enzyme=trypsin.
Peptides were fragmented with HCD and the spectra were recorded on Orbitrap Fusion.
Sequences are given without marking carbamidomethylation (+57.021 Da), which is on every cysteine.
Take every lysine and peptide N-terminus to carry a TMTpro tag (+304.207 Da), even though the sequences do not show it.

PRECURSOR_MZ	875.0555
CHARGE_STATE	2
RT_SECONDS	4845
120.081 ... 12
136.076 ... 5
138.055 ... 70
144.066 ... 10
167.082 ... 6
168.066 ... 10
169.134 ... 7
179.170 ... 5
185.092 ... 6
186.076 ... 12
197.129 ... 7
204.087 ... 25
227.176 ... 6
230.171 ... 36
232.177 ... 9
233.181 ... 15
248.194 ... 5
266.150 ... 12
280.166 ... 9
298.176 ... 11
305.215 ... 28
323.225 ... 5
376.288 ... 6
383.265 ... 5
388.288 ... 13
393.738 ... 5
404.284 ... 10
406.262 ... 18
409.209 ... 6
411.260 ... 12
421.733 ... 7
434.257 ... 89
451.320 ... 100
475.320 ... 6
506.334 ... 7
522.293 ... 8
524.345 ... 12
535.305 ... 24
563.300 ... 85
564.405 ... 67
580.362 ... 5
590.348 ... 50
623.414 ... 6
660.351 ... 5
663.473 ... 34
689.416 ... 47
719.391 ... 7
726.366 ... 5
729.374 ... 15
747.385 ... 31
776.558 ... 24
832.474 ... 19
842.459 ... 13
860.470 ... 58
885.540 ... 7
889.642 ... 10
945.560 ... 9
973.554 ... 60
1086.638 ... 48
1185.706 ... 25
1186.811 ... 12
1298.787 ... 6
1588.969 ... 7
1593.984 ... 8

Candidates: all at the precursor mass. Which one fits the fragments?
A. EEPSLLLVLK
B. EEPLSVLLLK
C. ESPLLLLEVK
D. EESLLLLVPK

Candidate A: EEPSLLLVLK. Totals of matched b and y ions: 15 for A, 10 for B, 3 for C and 5 for D.

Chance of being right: 99%
Marked peaks: 167.082 [int. PS-H2O]; 185.092 [int. PS]; 227.176 [int. LL]; 280.166 [int. PSL-H2O]; 298.176 [int. PSL]; 305.215 [whole tag]; 406.262 [a_1]; 411.260 [int. PSLL]; 434.257 [b_1]; 451.320 [y_1]; 524.345 [int. PSLLL]; 535.305 [a_2]; 563.300 [b_2]; 564.405 [y_2]; 623.414 [int. PSLLLV]; 660.351 [b_3]; 663.473 [y_3]; 719.391 [a_4]; 729.374 [b_4-H2O]; 747.385 [b_4]; 776.558 [y_4]; 832.474 [a_5]; 842.459 [b_5-H2O]; 860.470 [b_5]; 889.642 [y_5]; 945.560 [a_6]; 973.554 [b_6]; 1086.638 [b_7]; 1185.706 [b_8]; 1186.811 [y_8]; 1298.787 [b_9]